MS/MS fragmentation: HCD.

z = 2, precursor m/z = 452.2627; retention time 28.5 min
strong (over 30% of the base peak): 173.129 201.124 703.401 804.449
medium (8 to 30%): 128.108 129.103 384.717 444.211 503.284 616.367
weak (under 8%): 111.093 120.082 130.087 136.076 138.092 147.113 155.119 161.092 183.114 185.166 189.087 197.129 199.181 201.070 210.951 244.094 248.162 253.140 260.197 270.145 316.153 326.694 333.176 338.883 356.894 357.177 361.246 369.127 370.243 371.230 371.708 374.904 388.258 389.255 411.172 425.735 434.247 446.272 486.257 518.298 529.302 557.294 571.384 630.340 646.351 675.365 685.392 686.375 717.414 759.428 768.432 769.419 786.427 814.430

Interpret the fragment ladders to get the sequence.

Precursor at m/z 452.2627 and 2+, hence neutral mass 902.511 Da.

y series read C-terminus first; origin at water plus a proton (19.018):
y1 147.113: +128.095 = K
y2 260.197: +113.084 = L/I
y3 388.258: +128.061 = Q
y4 503.284: +115.026 = D
y5 616.367: +113.083 = L/I
y6 703.401: +87.034 = S
y7 804.449: +101.048 = T
Difference between MH+ and the last y ion: 99.07 = V

For the matched peptide, VTSLDQLK, the calculated mass is 902.507 Da. Caveat: nothing in these steps tells L from I.

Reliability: 0.99
Identified fragments:
129.103 y1-H2O
130.087 y1-NH3
147.113 y1
161.092 int(TS-CO)
173.129 a2
183.114 b2-H2O
189.087 int(TS)
201.124 b2
244.094 int(DQ)
260.197 y2
270.145 b3-H2O
316.153 int(SLD)
357.177 int(LDQ)
371.230 y3-NH3
388.258 y3
444.211 int(SLDQ)
486.257 y4-NH3
503.284 y4
616.367 y5
685.392 y6-H2O
686.375 y6-NH3
703.401 y6
804.449 y7